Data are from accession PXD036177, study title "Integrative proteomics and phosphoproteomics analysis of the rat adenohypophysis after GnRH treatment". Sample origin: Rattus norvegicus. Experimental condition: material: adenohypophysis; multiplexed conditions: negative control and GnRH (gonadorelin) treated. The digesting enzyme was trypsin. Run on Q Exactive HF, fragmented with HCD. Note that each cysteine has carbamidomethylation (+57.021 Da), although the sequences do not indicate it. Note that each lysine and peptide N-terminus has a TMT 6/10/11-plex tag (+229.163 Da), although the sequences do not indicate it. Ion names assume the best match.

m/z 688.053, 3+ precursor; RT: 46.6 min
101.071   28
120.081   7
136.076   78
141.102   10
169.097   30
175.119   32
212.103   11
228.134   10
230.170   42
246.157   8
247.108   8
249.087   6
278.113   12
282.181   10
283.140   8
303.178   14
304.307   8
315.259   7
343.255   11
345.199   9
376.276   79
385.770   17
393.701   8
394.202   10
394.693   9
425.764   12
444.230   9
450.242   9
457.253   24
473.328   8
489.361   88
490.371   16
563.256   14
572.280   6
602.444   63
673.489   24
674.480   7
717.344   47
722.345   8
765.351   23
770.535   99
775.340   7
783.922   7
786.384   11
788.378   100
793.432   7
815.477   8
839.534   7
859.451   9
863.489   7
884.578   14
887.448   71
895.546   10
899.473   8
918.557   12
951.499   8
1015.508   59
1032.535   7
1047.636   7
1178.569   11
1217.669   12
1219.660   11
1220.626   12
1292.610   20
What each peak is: 376.276: y1 +K, 489.361: y2 +I, 602.444: y3 +I, 673.489: y4 +A, 770.535: y5 +P, 385.770: y5²⁺, 884.578: y6 +N, 1047.636: y7 +Y, 717.344: b4, 788.378: b5 +A, 887.448: b6 +V, 1015.508: b7 +Q, 1178.569: b8 +Y, 1292.610: b9 +N, 859.451: a6, 141.102: internal PA-CO, 169.097: internal PA, 212.103: internal NP, 228.134: internal VQ, 278.113: internal YN, 282.181: internal PAI, 283.140: internal NPA, 101.071: imm Q, 136.076: imm Y, 230.170: cleaved tag
Putative IDs:
- EWGDAVQYNPAIIK - 99%
PTMs: only the fixed ones
Explained intensity: 70%
Backbone bonds with an ion: 10 of 13
Observed mass: 2061.137 Da
Residues whose order the peaks leave open: E1-D4